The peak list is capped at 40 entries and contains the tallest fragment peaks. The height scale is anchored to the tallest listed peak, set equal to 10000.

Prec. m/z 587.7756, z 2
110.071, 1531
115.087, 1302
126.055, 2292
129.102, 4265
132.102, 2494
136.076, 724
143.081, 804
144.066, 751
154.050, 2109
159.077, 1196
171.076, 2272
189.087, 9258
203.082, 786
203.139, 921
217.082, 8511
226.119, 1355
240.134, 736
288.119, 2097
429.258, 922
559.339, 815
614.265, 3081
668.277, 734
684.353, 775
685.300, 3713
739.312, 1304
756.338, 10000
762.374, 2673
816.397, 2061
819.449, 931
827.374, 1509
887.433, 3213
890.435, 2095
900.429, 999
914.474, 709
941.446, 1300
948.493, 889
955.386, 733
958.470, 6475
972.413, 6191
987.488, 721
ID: SEAANRNNDAL (high, 99%)
Molecular formula: C45H75N17O20; Mass error: -0.7 ppm; Matched intensity: 48%; Bond coverage: 5 of 10; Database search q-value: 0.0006; Protein match: Vimentin (VIM, P08670); Position in protein: 299-309; Measured neutral mass: 1173.537 Da
Explained peaks:
ion	m/z
y1	132.102
y2	203.139
y7	816.397
y8	887.433
y9	958.470
b2	217.082
b3	288.119
b9	972.413
y9-NH3	941.446
b9-NH3	955.386
a2	189.087
internal AA-CO	115.087
internal AA	143.081

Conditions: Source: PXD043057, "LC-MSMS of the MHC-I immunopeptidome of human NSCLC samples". The sample was prepared from Homo sapiens. The experiment did not involve protease digestion of the sample. Instrument | orbitrap.